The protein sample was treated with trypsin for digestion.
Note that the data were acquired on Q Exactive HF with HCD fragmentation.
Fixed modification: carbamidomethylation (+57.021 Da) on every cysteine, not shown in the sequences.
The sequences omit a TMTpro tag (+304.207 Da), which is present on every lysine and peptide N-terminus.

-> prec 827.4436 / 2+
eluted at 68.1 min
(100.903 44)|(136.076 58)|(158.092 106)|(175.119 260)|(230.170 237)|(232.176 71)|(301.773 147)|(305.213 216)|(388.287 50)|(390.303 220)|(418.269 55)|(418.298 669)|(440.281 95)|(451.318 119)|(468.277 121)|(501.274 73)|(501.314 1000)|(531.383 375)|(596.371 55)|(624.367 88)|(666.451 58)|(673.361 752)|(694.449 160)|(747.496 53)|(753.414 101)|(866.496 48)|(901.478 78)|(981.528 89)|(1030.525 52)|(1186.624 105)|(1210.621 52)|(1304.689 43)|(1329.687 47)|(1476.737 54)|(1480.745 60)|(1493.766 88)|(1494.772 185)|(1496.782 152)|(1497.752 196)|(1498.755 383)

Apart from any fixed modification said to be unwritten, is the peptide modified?
No modifications to list.

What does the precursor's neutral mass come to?
A neutral mass of 1652.873 Da follows from (m/z − 1.00728) × 2.

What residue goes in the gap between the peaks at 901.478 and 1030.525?
The gap comes to 129.047. The residue that fits is glutamate (E), residue mass 129.043.

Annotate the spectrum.
175.119 (y1+ +R), 501.314 (y5+), 673.361 (y7+ +GD), 901.478 (y9+ +LD), 1030.525 (y10+ +E), 1186.624 (y12+ +GV), 468.277 (b1+ +Y), 624.367 (b3+ +GV), 753.414 (b4+ +E), 866.496 (b5+ +L), 981.528 (b6+ +D), 158.092 (y1-NH3+), 440.281 (a1+), 596.371 (a3+), 136.076 (imm. Y), 305.213 (intact tag)

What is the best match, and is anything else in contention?
YGVELDGDGLGVR (very strong)

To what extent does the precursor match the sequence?
The deviation from the calculated m/z of 827.4420 is +1.9 ppm.

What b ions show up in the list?
b1, b3, b4, b5 and b6.